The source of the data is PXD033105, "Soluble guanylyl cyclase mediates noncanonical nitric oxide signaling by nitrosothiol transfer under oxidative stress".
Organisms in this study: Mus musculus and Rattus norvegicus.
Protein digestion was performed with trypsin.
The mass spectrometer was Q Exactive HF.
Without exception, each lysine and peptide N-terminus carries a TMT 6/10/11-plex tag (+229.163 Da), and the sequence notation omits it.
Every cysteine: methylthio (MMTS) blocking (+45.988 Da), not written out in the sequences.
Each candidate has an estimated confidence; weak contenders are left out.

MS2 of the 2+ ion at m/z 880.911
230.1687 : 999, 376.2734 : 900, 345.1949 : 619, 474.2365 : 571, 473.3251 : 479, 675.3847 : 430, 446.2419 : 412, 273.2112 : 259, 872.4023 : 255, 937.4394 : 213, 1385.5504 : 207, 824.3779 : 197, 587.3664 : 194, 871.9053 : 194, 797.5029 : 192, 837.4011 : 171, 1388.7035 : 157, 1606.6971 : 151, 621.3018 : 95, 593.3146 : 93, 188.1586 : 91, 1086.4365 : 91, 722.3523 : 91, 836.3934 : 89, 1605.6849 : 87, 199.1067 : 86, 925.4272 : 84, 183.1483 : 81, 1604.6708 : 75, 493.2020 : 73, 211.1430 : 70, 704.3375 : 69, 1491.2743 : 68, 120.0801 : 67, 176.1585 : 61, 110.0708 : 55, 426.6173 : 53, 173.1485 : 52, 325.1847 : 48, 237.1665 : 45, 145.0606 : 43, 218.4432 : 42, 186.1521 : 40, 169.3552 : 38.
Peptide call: DEFTNTCPSDK
Confidence in the match: 99%
Not ruled out: n/a
Formula: C68[13C]8H119N15[15N]2O26S2
Calculated monoisotopic mass: 1759.8163 Da
Neutral mass: 1759.807 Da
Fragment annotation: whole tag (230.1687), y1 (376.2734), b1 (345.1949), b2 (474.2365), y4 (675.3847), a2 (446.2419), p-NH3^2 (872.4023), b6 (937.4394), b10 (1385.5504), y5 (824.3779), p-H2O^2 (871.9053), b3 (621.3018), a3 (593.3146), b7 (1086.4365), b4 (722.3523), b5 (836.3934), y6 (925.4272), b4-H2O (704.3375), imm F (120.0801)